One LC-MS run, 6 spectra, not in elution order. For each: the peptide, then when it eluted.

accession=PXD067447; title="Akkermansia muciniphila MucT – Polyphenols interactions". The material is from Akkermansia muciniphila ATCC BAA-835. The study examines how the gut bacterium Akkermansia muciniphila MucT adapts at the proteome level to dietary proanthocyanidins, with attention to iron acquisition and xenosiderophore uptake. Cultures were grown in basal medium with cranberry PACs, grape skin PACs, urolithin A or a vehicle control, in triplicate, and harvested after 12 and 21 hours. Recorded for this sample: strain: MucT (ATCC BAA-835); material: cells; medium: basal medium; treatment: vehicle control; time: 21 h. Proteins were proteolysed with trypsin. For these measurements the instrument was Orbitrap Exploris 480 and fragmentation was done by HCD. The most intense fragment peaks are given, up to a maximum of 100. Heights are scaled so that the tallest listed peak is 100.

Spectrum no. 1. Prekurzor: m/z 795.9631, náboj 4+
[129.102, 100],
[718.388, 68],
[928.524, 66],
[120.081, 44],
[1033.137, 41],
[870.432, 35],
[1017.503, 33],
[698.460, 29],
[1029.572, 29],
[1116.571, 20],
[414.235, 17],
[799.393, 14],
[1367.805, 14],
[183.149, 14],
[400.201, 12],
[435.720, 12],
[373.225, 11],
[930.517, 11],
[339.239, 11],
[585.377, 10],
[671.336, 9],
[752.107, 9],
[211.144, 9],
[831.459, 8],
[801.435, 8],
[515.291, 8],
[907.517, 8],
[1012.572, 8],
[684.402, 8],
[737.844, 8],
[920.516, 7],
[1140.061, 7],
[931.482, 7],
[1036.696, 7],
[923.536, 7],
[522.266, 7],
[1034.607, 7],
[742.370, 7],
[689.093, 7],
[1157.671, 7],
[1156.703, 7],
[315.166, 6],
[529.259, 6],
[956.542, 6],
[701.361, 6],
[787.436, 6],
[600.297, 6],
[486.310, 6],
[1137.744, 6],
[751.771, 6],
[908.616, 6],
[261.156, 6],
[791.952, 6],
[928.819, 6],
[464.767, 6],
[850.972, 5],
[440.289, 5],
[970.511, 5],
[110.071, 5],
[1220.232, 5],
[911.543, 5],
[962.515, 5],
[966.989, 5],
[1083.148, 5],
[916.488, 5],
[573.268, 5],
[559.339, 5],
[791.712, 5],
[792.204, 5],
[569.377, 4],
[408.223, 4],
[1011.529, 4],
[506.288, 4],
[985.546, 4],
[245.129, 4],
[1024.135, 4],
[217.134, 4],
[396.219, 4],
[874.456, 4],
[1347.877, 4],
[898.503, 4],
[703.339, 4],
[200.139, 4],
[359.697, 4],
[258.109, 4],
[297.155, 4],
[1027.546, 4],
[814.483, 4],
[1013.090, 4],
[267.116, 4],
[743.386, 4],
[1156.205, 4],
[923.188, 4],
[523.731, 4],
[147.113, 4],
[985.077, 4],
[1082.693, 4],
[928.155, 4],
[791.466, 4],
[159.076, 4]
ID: DAKVDAAAGAFVPFKLVLPLKTPIPVNFNK
P(correct): 0.99
Explained peaks: {"120.08": "F immonium", "129.10": "y1-H2O", "147.11": "y1", "159.08": "a2", "183.15": "internal LP-CO", "200.14": "internal AK", "211.14": "internal LP", "217.13": "internal PF-CO", "245.13": "internal PF", "258.11": "internal DAA", "261.16": "y2", "297.16": "b3-H2O", "315.17": "b3", "339.24": "internal PLK", "359.70": "y6 2+", "373.23": "internal PFK", "396.22": "b4-H2O", "400.20": "b9 2+", "408.22": "y3", "414.24": "b4", "435.72": "b10 2+", "440.29": "internal PLKT", "464.77": "y8 2+", "486.31": "internal PFKL", "506.29": "y9-H2O 2+", "515.29": "y9 2+", "522.27": "y4", "529.26": "b5", "585.38": "internal PFKLV", "600.30": "b6", "671.34": "b7", "684.40": "y12 2+", "689.09": "y18 3+", "698.46": "internal PFKLVL", "701.36": "y6-NH3", "718.39": "y6", "742.37": "b8", "751.77": "b22 3+", "752.11": "b22 3+ M+1", "791.47": "p-H2O 4+", "791.71": "p-NH3 4+", "799.39": "b9", "801.44": "b16 2+", "850.97": "b17 2+", "870.43": "b10", "898.50": "b18-H2O 2+", "907.52": "b18 2+", "928.52": "y8", "1012.57": "b20 2+", "1017.50": "b11", "1024.14": "y18-H2O 2+", "1029.57": "y9", "1033.14": "y18 2+", "1116.57": "b12", "1156.21": "y20 2+", "1156.70": "y20 2+ M+1", "1157.67": "y10", "1220.23": "y22 2+", "1367.81": "y12"}
tR = 44.3 min

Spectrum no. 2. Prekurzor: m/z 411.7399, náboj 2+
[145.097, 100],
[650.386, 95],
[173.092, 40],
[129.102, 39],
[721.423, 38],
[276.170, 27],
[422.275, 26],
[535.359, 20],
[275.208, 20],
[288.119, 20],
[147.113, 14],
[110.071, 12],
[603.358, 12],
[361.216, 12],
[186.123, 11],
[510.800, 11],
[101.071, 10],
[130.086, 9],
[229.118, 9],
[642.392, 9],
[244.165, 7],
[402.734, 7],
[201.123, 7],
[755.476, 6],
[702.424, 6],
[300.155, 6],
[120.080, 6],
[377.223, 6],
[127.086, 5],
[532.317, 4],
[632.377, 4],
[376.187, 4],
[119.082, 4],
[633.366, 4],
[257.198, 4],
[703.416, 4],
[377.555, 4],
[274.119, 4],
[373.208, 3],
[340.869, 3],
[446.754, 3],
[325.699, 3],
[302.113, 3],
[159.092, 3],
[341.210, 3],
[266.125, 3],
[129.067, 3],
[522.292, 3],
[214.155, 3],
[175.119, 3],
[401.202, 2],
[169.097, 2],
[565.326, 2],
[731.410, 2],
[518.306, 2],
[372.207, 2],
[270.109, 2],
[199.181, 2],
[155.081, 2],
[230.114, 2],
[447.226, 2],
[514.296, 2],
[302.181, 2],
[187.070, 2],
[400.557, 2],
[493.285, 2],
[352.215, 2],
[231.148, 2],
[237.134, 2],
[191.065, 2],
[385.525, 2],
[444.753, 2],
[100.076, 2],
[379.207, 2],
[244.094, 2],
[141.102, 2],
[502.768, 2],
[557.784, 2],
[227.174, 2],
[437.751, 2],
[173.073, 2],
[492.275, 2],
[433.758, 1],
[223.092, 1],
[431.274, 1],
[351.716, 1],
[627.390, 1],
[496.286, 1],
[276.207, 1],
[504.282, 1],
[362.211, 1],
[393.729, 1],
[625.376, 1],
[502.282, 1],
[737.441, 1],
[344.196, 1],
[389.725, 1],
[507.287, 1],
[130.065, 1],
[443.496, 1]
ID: TADIFKK
P(correct): 0.99
Explained peaks: {"120.08": "F immonium", "129.10": "y1-H2O", "130.09": "y1-NH3", "145.10": "a2", "147.11": "y1", "155.08": "b2-H2O", "173.09": "b2", "187.07": "internal AD", "201.12": "internal DI-CO", "229.12": "internal DI", "257.20": "y2-H2O", "270.11": "b3-H2O", "275.21": "y2", "276.17": "internal FK", "288.12": "b3", "300.16": "internal ADI", "325.70": "y5 2+", "361.22": "y6 2+", "373.21": "a4", "376.19": "internal DIF", "401.20": "b4", "402.73": "p-H2O 2+", "422.28": "y3", "447.23": "internal ADIF", "504.28": "internal DIFK", "535.36": "y4", "632.38": "y5-H2O", "633.37": "y5-NH3", "650.39": "y5", "703.42": "y6-H2O", "721.42": "y6"}
Probably co-isolated: TQDWVATQKR [z=3] - y1 175.12, b2 230.11, y3 431.27, y4 532.32, y5 603.36, y6 702.42
tR = 11.9 min

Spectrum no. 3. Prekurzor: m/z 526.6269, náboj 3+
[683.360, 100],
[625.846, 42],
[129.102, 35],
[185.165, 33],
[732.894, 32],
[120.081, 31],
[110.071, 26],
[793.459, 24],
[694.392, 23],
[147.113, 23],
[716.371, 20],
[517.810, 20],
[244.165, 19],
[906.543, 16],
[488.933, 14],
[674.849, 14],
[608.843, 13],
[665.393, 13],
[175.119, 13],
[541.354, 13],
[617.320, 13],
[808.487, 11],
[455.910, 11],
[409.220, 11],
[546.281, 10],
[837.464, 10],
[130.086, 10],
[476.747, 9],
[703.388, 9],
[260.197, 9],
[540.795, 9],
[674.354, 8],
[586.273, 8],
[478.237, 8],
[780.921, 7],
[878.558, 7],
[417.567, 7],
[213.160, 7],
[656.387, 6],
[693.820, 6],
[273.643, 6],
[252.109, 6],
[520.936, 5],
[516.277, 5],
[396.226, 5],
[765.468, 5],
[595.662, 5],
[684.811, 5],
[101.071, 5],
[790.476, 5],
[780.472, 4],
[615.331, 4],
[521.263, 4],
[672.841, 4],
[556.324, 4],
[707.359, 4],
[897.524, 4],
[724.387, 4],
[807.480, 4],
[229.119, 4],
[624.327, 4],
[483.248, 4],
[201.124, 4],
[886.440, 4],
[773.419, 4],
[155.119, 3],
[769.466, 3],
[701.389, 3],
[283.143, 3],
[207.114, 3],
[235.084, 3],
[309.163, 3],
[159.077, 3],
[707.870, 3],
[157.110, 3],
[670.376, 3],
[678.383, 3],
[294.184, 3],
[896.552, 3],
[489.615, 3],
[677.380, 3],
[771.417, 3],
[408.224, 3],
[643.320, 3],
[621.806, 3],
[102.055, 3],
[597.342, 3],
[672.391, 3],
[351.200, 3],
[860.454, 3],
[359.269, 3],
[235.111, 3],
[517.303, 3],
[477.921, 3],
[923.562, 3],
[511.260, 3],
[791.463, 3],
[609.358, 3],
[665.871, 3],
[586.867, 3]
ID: LVDGLKHNPWSRR
P(correct): 0.99
Explained peaks: {"110.07": "H immonium", "157.11": "y1-H2O", "175.12": "y1", "185.17": "a2", "213.16": "b2", "351.20": "y5 2+", "408.22": "y6 2+", "417.57": "y10 3+", "455.91": "y11 3+", "476.75": "y7 2+", "488.93": "y12 3+", "540.80": "y8 2+", "597.34": "y9 2+", "609.36": "b6-NH3", "615.33": "b11-H2O 2+", "624.33": "b11 2+", "625.85": "y10 2+", "674.35": "y11-H2O 2+", "674.85": "y11-NH3 2+", "683.36": "y11 2+", "701.39": "y5", "724.39": "y12-NH3 2+", "732.89": "y12 2+", "860.45": "b8-NH3"}
Probably co-isolated: TRQVAFHDTDASGVAHFSR [z=4] - y3 409.22, y4 546.28, b5 556.32, y5 617.32, b6 703.39
tR = 16.4 min

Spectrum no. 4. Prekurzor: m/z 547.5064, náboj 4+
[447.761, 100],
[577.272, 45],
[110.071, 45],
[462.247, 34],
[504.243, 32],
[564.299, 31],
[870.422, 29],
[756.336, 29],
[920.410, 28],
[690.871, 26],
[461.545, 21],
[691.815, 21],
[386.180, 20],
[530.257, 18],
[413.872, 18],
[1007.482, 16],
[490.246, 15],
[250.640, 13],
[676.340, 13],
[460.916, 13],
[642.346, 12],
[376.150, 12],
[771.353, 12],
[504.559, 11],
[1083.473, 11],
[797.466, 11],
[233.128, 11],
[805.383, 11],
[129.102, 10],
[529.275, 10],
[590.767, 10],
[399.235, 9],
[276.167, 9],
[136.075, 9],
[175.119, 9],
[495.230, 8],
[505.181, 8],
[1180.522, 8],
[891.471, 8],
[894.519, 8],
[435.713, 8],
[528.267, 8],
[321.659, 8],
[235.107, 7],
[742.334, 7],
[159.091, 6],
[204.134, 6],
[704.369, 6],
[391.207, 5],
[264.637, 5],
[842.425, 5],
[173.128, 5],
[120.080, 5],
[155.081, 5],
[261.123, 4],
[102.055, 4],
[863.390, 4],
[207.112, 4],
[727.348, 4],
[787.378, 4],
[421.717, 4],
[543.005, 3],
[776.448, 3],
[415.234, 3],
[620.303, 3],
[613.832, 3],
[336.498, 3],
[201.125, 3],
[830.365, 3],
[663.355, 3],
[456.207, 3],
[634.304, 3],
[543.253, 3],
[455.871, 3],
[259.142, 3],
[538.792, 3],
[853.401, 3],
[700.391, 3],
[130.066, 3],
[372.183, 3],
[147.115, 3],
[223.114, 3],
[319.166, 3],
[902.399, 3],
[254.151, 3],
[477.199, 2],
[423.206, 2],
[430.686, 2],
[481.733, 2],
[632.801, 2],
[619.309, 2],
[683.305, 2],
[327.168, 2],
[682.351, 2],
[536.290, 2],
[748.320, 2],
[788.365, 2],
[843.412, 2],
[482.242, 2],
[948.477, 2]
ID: RFSHNEVHPYDEVDWTR
P(correct): 0.99
Explained peaks: {"102.06": "E immonium", "110.07": "H immonium", "120.08": "F immonium", "136.08": "Y immonium", "159.09": "W immonium", "175.12": "y1", "207.11": "internal FS-CO", "223.11": "y3-NH3 2+", "233.13": "internal PY-CO", "235.11": "internal FS", "259.14": "y2-NH3", "261.12": "internal PY", "264.64": "b4 2+", "276.17": "y2", "321.66": "b5 2+", "336.50": "b8 3+", "376.15": "internal PYD", "386.18": "b6 2+", "391.21": "b3", "423.21": "b10 3+", "435.71": "b7 2+", "461.55": "b11 3+", "462.25": "y3", "504.24": "b8 2+", "504.56": "b12 3+", "528.27": "b4", "543.01": "p-H2O 4+", "543.25": "p-NH3 4+", "577.27": "y4", "590.77": "y9 2+", "634.30": "b10 2+", "676.34": "y5", "683.31": "b11-NH3 2+", "691.82": "b11 2+", "756.34": "b12 2+", "771.35": "b6", "787.38": "y6-H2O", "805.38": "y6", "830.37": "y13 2+", "842.43": "a7", "853.40": "b7-NH3", "863.39": "b14 2+", "870.42": "b7", "902.40": "y7-H2O", "920.41": "y7", "1007.48": "b8", "1083.47": "y8", "1180.52": "y9"}
tR = 20.7 min

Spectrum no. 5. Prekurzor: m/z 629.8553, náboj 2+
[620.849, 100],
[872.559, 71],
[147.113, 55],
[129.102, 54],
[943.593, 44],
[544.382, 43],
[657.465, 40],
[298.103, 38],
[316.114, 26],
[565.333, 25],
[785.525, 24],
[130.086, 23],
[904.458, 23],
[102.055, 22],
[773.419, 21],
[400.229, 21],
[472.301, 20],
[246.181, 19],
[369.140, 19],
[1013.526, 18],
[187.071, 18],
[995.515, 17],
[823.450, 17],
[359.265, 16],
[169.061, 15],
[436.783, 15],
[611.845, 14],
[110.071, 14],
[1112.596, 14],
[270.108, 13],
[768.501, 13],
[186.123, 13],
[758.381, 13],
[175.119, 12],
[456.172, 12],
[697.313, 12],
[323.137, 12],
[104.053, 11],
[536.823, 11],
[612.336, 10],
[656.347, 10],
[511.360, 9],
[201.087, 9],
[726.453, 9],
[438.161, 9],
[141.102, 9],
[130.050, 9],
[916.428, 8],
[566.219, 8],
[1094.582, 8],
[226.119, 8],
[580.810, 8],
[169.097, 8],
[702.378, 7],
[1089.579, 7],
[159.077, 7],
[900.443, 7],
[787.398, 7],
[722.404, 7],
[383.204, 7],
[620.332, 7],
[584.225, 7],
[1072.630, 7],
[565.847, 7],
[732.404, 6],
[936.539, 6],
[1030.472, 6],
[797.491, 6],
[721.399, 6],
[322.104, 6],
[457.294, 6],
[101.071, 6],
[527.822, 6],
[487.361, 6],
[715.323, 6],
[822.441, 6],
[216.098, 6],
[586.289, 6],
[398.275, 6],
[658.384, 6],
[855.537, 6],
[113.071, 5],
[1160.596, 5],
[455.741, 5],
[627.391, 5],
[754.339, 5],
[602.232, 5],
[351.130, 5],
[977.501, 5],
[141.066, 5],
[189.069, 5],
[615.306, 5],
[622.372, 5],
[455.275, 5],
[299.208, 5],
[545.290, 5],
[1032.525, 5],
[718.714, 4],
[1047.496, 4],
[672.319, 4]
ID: EGEASQLGKLVK
P(correct): 0.99
Explained peaks: {"101.07": "Q immonium", "102.06": "a1", "129.10": "y1-H2O", "130.09": "y1-NH3", "147.11": "y1", "159.08": "a2", "169.06": "b2-H2O", "186.12": "internal GK", "187.07": "b2", "201.09": "internal EA", "216.10": "internal SQ", "246.18": "y2", "298.10": "b3-H2O", "299.21": "internal LGK", "316.11": "b3", "359.27": "y3", "369.14": "b4-H2O", "398.28": "internal GKLV", "436.78": "y8 2+", "456.17": "b5-H2O", "472.30": "y9 2+", "487.36": "y4", "527.82": "y10-H2O 2+", "536.82": "y10 2+", "544.38": "y5", "565.33": "y11 2+", "620.85": "p-H2O 2+", "657.47": "y6", "697.31": "b7-H2O", "715.32": "b7", "754.34": "b8-H2O", "768.50": "y7-NH3", "785.53": "y7", "855.54": "y8-NH3", "872.56": "y8", "900.44": "b9", "943.59": "y9", "995.52": "b10-H2O", "1013.53": "b10", "1072.63": "y10", "1094.58": "b11-H2O", "1112.60": "b11"}
Probably co-isolated: RGQISNMENKANACILK [z=3] - b4 455.28, b6 656.35, y7 732.40, b8 916.43, b9 1030.47
tR = 19.3 min

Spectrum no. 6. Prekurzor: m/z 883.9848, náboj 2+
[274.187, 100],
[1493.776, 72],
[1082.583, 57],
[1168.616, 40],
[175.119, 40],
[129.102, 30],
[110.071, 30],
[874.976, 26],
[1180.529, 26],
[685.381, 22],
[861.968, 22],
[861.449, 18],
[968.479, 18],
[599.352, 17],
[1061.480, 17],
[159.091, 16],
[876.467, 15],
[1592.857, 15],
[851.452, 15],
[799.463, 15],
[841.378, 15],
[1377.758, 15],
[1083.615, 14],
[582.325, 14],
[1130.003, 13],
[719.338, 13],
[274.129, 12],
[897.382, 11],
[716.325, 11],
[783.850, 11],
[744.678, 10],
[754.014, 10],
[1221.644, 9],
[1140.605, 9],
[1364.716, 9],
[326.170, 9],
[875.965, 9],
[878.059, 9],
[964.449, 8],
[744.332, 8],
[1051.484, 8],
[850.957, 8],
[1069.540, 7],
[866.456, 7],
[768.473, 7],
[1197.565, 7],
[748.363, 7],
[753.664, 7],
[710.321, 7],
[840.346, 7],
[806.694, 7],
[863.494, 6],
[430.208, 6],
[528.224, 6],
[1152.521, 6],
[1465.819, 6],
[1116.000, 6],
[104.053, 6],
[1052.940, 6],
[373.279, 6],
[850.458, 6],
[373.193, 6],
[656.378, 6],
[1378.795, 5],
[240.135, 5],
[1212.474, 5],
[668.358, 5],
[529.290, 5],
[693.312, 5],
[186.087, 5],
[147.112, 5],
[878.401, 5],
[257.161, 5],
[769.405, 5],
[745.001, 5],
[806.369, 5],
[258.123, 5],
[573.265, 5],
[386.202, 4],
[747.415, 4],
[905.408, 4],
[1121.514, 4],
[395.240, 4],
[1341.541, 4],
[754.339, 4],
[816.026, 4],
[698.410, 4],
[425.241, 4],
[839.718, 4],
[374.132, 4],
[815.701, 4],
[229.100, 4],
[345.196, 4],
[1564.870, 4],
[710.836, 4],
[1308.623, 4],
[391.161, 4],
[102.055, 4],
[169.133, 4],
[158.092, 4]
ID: AAMVGVRPGETVPVEVR
P(correct): 0.99
Explained peaks: {"102.06": "E immonium", "104.05": "M immonium", "158.09": "y1-NH3", "175.12": "y1", "257.16": "y2-NH3", "274.19": "y2", "326.17": "internal PVE", "345.20": "a4", "373.19": "b4", "386.20": "y3-NH3", "425.24": "internal VPVE", "430.21": "b5", "529.29": "b6", "582.33": "y5-NH3", "599.35": "y5", "668.36": "b7-NH3", "685.38": "b7", "698.41": "y6", "747.42": "y14 2+", "799.46": "y7", "874.98": "p-H2O 2+", "968.48": "b10", "1069.54": "b11", "1082.58": "y10", "1168.62": "b12", "1221.64": "y11-NH3", "1364.72": "b14", "1377.76": "y13-NH3", "1493.78": "b15", "1592.86": "b16"}
tR = 23.3 min